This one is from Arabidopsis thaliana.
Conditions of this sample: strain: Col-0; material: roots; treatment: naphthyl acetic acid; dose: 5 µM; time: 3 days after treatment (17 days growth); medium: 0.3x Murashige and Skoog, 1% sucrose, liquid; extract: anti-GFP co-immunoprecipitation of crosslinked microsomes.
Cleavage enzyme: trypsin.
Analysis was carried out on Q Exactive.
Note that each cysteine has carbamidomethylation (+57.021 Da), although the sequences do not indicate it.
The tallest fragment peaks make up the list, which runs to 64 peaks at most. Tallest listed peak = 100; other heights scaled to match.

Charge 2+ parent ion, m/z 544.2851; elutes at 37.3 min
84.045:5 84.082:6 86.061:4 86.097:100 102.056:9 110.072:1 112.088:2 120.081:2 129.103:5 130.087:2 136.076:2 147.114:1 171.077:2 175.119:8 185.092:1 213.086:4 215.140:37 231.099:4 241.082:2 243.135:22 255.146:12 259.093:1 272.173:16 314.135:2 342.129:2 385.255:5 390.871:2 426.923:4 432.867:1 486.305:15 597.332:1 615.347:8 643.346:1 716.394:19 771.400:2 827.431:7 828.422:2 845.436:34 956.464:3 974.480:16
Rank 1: IEETETLPR
Confidence: high, 99%
Runners-up: none close
Mods: none
Monoisotopic mass: 1086.5557 Da
Precursor error: -0.1 ppm
Backbone bonds with an ion: 8 of 8
Observed mass: 1086.556 Da
Order not fixed by the main ion series: none
Fragment annotation:
  84.045 imm E-H2O
  86.097 imm L/I
  102.056 imm E
  112.088 imm R-NH3
  175.119 y1
  213.086 internal ET-H2O
  215.140 a2
  231.099 internal ET
  241.082 internal EE-H2O
  243.135 b2
  255.146 y2-NH3
  259.093 internal EE
  272.173 y2
  385.255 y3
  486.305 y4
  597.332 y5-H2O
  615.347 y5
  716.394 y6
  827.431 y7-H2O
  845.436 y7
  956.464 y8-H2O
  974.480 y8